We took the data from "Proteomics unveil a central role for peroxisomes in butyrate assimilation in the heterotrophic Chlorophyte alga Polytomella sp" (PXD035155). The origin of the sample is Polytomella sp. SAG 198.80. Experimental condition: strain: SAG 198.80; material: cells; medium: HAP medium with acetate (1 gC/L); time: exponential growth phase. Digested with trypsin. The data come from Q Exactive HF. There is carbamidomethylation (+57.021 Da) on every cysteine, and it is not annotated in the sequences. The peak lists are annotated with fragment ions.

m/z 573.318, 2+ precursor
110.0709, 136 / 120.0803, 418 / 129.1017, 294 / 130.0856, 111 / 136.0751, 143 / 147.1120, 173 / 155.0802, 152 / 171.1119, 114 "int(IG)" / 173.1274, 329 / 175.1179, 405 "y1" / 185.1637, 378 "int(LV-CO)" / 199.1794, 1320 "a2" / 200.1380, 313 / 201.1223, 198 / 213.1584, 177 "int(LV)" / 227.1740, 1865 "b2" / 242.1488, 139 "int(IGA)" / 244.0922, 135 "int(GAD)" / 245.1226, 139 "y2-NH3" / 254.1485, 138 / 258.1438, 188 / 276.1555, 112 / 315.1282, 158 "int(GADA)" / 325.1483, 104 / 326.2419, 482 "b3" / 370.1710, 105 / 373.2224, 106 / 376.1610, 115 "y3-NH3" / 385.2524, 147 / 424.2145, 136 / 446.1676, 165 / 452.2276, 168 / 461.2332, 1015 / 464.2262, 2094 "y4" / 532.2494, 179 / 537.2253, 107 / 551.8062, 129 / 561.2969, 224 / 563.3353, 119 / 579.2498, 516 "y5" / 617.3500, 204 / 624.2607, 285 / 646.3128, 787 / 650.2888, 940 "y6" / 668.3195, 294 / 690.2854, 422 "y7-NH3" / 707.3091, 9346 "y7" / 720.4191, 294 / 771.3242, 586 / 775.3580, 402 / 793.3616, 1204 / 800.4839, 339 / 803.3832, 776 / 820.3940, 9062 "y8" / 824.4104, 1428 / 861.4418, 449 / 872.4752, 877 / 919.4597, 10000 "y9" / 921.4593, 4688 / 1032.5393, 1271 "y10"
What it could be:
  ILVIGADAMSR - 99%
Calculated mass: 1144.6274 Da
Backbone bonds with an ion: 8 of 10
Protein: beta-ketoacyl-[acyl-carrier-protein] synthase III (PPAR00522_LOCUS7390, A0A7S0USX3)
Location: 185-195
Measured neutral mass: 1144.621 Da
Order taken from the database: A8-S10